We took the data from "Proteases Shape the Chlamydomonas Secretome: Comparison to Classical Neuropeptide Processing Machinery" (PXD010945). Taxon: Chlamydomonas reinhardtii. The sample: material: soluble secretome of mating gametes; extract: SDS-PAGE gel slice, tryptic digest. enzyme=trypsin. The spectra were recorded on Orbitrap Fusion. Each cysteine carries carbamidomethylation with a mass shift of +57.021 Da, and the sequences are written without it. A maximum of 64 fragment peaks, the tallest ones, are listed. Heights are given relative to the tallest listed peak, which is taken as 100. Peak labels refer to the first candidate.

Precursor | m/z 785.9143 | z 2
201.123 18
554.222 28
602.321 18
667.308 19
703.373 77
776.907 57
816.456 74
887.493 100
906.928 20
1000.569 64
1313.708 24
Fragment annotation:
602.321: y5
703.373: y6
816.456: y7
887.493: y8
1000.569: y9
1313.708: y12
554.222: b5-NH3
667.308: b6-NH3
776.907: prec-H2O++
Best candidate: QEANQLAITELQGR (strong)
PTMs: none
Molecular formula: C65H111N21O24
Theoretical neutral mass: 1569.8111 Da
Mass error: +1.9 ppm
Cleavages seen: 6 of 13
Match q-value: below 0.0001
Protein: Uncharacterized protein (CHLRE_09g391100v5, A0A2K3DDH8)
Residues: 85-98
Species: Chlamydomonas reinhardtii
Neutral mass: 1569.814 Da
Residues whose order the peaks leave open: Q1-E2, A3-Q5, E10-R14